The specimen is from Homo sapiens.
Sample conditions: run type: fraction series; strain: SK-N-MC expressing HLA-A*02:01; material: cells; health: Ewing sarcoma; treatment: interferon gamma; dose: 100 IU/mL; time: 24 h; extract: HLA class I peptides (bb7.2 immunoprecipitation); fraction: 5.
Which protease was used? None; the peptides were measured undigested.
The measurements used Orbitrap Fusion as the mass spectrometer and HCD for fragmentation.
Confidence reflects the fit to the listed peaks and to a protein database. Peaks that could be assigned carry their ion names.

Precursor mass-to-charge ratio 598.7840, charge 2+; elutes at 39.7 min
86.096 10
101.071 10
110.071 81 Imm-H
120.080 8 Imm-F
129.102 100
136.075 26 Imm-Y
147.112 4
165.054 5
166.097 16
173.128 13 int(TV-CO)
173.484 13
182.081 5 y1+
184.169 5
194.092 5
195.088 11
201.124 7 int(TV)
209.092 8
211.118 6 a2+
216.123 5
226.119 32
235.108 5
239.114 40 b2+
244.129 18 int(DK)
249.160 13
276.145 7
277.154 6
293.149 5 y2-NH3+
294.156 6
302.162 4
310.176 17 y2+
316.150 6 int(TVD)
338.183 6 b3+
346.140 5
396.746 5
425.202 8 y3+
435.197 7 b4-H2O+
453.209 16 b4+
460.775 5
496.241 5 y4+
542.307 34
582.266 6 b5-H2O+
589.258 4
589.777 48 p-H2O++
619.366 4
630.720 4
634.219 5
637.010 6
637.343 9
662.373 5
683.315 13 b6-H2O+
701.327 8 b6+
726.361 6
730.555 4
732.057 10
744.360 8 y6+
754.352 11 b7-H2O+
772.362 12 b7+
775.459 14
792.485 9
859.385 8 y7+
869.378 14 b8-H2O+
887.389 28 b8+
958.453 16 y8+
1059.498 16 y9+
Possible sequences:
#1 HTVDFTADKY (prob. 0.99)
Elemental formula: C54H77N13O18
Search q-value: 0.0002
Neutral mass: 1195.553 Da